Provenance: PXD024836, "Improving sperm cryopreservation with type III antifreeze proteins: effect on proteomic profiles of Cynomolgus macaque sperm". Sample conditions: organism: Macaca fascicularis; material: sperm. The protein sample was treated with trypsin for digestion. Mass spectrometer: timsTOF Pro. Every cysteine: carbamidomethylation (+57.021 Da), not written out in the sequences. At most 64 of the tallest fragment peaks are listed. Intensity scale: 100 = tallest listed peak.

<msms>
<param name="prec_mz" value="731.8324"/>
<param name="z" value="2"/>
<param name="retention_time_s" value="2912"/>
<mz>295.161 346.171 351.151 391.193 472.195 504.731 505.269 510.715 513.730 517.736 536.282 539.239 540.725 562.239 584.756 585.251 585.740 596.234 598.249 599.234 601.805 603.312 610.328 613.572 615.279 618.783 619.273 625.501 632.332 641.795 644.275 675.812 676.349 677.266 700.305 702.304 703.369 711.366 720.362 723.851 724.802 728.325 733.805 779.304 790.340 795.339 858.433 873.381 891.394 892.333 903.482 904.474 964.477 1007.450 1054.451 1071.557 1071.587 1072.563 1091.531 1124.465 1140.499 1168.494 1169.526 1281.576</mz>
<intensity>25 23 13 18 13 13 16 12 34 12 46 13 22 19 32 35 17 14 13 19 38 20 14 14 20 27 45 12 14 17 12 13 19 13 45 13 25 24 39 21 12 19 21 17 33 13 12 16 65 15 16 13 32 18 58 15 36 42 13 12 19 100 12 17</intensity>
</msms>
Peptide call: YLNDHFTYNLY - high
Modifications: none | Formula: C70H91N15O20 | Monoisotopic mass: 1461.6565 Da | Error: -4.3 ppm | Cleavages seen: 6 of 10 | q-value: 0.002 | Precursor neutral mass: 1461.650 Da | Specificity: one end was not made by the enzyme | Order not shown by the fragments: Y1-N3, D4-F6
Fragment ions:
295.161 → y2
391.193 → b3
790.340 → b6
891.394 → b7
1054.451 → b8
1168.494 → b9
584.756 → b9(2+)
1281.576 → b10
873.381 → b7-H2O
1140.499 → a9